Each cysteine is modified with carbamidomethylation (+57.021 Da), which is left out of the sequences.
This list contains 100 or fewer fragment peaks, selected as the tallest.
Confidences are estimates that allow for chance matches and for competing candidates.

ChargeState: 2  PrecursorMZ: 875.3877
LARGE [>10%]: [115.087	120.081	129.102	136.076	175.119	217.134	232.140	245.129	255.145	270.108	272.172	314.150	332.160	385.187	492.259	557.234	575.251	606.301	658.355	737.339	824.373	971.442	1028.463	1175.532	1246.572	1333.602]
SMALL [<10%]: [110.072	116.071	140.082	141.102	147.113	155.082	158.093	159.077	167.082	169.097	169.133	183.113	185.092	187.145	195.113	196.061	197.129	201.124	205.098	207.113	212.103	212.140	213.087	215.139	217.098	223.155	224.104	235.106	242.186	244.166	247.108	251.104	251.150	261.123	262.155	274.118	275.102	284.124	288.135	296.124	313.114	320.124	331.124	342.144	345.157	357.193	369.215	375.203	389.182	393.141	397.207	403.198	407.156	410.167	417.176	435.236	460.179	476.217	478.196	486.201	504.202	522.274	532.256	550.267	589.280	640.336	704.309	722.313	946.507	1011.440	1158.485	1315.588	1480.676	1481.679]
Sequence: GDPFSAFGFSMNGYPR
Probability: 99%
Other possibilities: none
Modified residues: none; Molecular formula: C80H108N20O23S; Theoretical neutral mass: 1748.7617 Da; Precursor mass error: -0.5 ppm; Share of listed intensity explained: 74%; Cleavages seen: 13 of 15; Taxon: Homo sapiens; Neutral mass: 1748.761 Da; Residues the ladder does not order: G1-P3
Matched peaks:
120.081,Imm-F
136.076,Imm-Y
158.093,y1-17
159.077,int. SA
175.119,y1
185.092,int. DP-28
205.098,int. FG
207.113,int. FS-28
213.087,int. DP
217.098,int. FS-18
217.134,int. PF-28
235.106,int. FS
245.129,int. PF
255.145,y2-17
261.123,int. YP
270.108,b3
272.172,y2
314.150,int. PFS-18
332.160,int. PFS
389.182,a4
403.198,int. PFSA
417.176,b4
435.236,y3
476.217,a5
486.201,b5-18
492.259,y4
504.202,b5
550.267,int. PFSAF
557.234,b6-18
575.251,b6
589.280,y5-17
606.301,y5
704.309,b7-18
722.313,b7
737.339,y6
824.373,y7
971.442,y8
1011.440,y9-17
1028.463,y9
1175.532,y10
1246.572,y11
1315.588,y12-18
1333.602,y12
1480.676,y13
1481.679,y13+i

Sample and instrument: Origin (species): Homo sapiens. Peptide fragmentation: HCD.